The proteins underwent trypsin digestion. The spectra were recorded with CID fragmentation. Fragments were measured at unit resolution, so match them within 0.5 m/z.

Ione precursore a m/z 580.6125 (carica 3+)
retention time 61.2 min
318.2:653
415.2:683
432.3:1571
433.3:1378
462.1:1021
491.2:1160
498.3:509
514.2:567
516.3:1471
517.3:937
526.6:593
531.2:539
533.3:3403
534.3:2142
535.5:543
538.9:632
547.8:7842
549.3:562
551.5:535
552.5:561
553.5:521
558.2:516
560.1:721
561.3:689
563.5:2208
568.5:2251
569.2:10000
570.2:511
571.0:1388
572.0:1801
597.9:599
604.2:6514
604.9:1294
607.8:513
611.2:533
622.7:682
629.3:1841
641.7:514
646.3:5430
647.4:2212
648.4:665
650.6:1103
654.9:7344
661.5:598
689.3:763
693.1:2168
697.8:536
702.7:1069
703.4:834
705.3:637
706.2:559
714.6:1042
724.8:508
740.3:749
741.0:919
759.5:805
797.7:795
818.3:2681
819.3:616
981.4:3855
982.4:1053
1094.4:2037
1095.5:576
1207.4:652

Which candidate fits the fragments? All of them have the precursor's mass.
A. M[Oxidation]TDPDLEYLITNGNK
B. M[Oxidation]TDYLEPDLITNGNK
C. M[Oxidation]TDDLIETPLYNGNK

Best fit: A

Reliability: 0.99
Identified fragments: 318.2 (y(3)+), 415.2 (y(4)-NH3+), 432.3 (y(4)+), 462.1 (y(8)++), 491.2 (b(8)++), 533.3 (y(5)+), 547.8 (b(9)++), 558.2 (b(5)-H2O+), 604.2 (b(10)++), 629.3 (y(6)-NH3+), 646.3 (y(6)+), 647.4 (y(6)+ 13C), 654.9 (b(11)++), 689.3 (b(6)+), 702.7 (b(12)-H2O++), 740.3 (b(13)++), 759.5 (y(7)+), 818.3 (b(7)+), 819.3 (b(7)+ 13C), 981.4 (b(8)+), 982.4 (b(8)+ 13C), 1094.4 (b(9)+), 1095.5 (b(9)+ 13C), 1207.4 (b(10)+)